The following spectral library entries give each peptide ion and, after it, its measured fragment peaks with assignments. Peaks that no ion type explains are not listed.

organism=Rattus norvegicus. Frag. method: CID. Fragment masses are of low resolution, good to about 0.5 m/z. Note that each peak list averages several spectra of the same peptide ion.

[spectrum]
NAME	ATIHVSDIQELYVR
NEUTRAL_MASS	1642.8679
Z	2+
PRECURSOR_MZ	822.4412
1. 423.3 (101) b4
2. 437.3 (166) y3
3. 494.3 (78) a5
4. 504.2 (127) b5-H2O
5. 522.3 (338) b5
6. 523.3 (87) b5 iso1
7. 550.4 (112) y4
8. 609.4 (67) b6
9. 680.0 (658) y11++
10. 706.3 (88) b7-H2O
11. 724.1 (141) b7
12. 736.3 (164) y12++
13. 807.4 (234) y6
14. 808.5 (108) y6 iso1
15. 813.6 (899) prec-H2O++
16. 920.4 (233) y7
17. 921.5 (116) y7 iso1
18. 965.4 (75) b9
19. 1035.4 (175) y8
20. 1036.5 (81) y8 iso1
21. 1094.4 (96) b10
22. 1122.5 (999) y9
23. 1123.5 (542) y9 iso1
24. 1207.5 (124) b11
25. 1208.5 (77) b11 iso1
26. 1221.4 (362) y10
27. 1222.5 (225) y10 iso1
28. 1370.5 (71) b12
Chance of being right: 99%

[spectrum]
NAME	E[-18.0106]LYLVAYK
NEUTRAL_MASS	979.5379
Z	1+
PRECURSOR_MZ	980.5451
1. 310.1 (35) y2
2. 360.1 (21) a3
3. 381.2 (120) y3
4. 382.3 (16) y3 iso1
5. 388.0 (130) b3
6. 389.1 (20) b3 iso1
7. 480.3 (82) y4
8. 481.3 (10) y4 iso1
9. 501.1 (652) b4
10. 502.2 (110) b4 iso1
11. 572.2 (141) a5
12. 593.3 (44) y5
13. 594.3 (12) y5 iso1
14. 600.1 (999) b5
15. 601.2 (206) b5 iso1
16. 671.2 (505) b6
17. 672.2 (103) b6 iso1
18. 756.4 (43) y6
19. 757.4 (14) y6 iso1
20. 962.4 (51) prec-H2O
Chance of being right: 99%

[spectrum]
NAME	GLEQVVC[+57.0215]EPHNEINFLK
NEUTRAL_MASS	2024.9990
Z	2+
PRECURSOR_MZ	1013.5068
1. 521.4 (96) y4
2. 527.3 (116) b5
3. 626.2 (80) b6
4. 634.4 (82) y5
5. 763.4 (74) y6
6. 786.5 (69) b7
7. 799.9 (77) y13++
8. 864.1 (113) y14++
9. 877.4 (123) y7
10. 878.4 (75) y7 iso1
11. 883.8 (81) b15++
12. 897.4 (74) b8-H2O
13. 915.4 (217) b8
14. 916.5 (61) b8 iso1
15. 919.4 (77) y15-H2O++
16. 928.7 (121) y15++
17. 994.5 (65) b9-H2O
18. 995.4 (103) b9-NH3
19. 1093.6 (73) y9-H2O
20. 1094.5 (110) y9-NH3
21. 1111.5 (999) y9
22. 1112.5 (526) y9 iso1
23. 1149.4 (98) b10
24. 1150.5 (61) b10 iso1
25. 1222.5 (111) y10-H2O
26. 1240.6 (250) y10
27. 1241.5 (168) y10 iso1
28. 1263.6 (65) b11
29. 1392.6 (69) b12
30. 1400.6 (525) y11
31. 1401.6 (356) y11 iso1
32. 1499.6 (459) y12
33. 1500.6 (320) y12 iso1
34. 1505.5 (161) b13
35. 1506.5 (111) b13 iso1
36. 1598.7 (61) y13
37. 1599.8 (66) y13 iso1
38. 1766.9 (63) b15
39. 1767.8 (58) b15 iso1
Chance of being right: 99%

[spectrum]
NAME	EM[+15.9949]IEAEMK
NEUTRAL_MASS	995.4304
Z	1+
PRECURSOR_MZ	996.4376
1. 478.3 (104) y4
2. 501.2 (43) b4-H2O
3. 701.3 (75) b6-H2O
4. 719.1 (149) b6
5. 978.3 (999) prec-H2O
Chance of being right: 99%

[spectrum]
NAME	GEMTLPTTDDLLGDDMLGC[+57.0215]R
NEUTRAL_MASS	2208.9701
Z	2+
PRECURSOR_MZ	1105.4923
1. 392.3 (44) y3
2. 505.3 (38) y4
3. 514.3 (97) b5-H2O
4. 532.3 (59) b5
5. 636.4 (74) y5
6. 751.3 (106) y6
7. 840.1 (276) y15++
8. 866.4 (67) y7
9. 896.7 (131) y16++
10. 923.4 (411) y8
11. 924.4 (102) y8 iso1
12. 1036.4 (174) y9
13. 1037.5 (71) y9 iso1
14. 1149.4 (88) y10
15. 1150.5 (39) y10 iso1
16. 1156.5 (37) b11-H2O
17. 1264.5 (96) y11
18. 1265.5 (45) y11 iso1
19. 1269.4 (88) b12-H2O
20. 1270.6 (39) b12-H2O iso1
21. 1287.6 (68) b12
22. 1326.5 (38) b13-H2O
23. 1379.5 (94) y12
24. 1380.4 (59) y12 iso1
25. 1459.7 (39) b14
26. 1480.6 (64) y13
27. 1574.6 (37) b15
28. 1660.7 (52) y15-H2O
29. 1678.6 (999) y15
30. 1679.7 (646) y15 iso1
31. 1791.8 (36) y16
32. 1818.7 (45) b17
Chance of being right: 99%

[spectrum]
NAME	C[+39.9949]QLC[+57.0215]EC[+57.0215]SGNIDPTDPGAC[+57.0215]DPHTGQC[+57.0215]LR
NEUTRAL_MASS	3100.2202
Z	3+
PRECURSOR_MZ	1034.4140
1. 484.9 (83) y8++
2. 725.8 (30) y13-H2O++
3. 735.0 (999) y13++
4. 792.6 (159) y14++
5. 882.3 (24) y16-H2O++
6. 891.6 (538) y16++
7. 949.1 (626) y17++
8. 968.4 (85) y8
9. 969.5 (41) y8 iso1
10. 1005.6 (49) y18++
11. 1091.1 (49) y20++
12. 1205.3 (439) b10
13. 1206.3 (220) b10 iso1
14. 1214.6 (54) y22++
15. 1279.0 (37) y23++
16. 1320.2 (78) b11
17. 1321.2 (38) b11 iso1
18. 1518.5 (22) b13
19. 1519.5 (18) b13 iso1
20. 1615.4 (21) b14-H2O
21. 1633.2 (93) b14
22. 1634.2 (67) b14 iso1
23. 1858.6 (17) b17
Chance of being right: 99%